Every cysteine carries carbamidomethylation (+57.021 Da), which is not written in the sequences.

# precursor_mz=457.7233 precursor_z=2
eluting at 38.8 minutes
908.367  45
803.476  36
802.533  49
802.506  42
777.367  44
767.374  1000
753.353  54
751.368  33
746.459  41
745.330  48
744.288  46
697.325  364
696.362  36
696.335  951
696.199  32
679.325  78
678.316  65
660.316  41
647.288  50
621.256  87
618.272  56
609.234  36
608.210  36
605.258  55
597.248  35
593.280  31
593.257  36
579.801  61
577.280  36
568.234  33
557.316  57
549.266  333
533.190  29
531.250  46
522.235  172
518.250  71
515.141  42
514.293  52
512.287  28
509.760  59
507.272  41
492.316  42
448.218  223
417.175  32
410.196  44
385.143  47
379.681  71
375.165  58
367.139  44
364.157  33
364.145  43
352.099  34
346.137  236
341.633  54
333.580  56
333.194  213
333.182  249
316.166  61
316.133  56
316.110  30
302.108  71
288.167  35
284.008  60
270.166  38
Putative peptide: FAFTDWK
Est. probability: 0.99
Not ruled out: none found
Explained intensity: 45% | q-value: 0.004 | Protein match: TonB-dependent receptor (CCNA_02048, A0A0H3C9P0) | Position in protein: 642-648 | Organism: Caulobacter vibrioides | Precursor neutral mass: 913.432 Da | Order taken from the database: W6-K7
Ion assignments: y2 (333.194) | y3 (448.218) | y4 (549.266) | y5 (696.335) | y6 (767.374) | y2-NH3 (316.166) | y4-H2O (531.250)

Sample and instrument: Sampled organism(s): Caulobacter vibrioides NA1000. Conditions of this sample: strain: NA1000; medium: PYE. The digest was prepared with trypsin. Measurements were performed with timsTOF Pro as the instrument.